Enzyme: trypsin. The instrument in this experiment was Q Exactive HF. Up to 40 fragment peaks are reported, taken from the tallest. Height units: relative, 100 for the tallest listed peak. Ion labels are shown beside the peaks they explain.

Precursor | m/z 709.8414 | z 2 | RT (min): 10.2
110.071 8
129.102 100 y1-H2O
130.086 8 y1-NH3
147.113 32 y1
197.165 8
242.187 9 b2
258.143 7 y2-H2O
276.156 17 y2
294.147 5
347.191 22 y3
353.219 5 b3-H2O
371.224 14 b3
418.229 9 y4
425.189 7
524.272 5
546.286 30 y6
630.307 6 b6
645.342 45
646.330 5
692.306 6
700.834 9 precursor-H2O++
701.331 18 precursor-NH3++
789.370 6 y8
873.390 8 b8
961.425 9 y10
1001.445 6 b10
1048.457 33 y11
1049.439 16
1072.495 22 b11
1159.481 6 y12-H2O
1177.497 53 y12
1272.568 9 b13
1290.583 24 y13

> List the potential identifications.
* KLESGDQDGAAAEK 0.99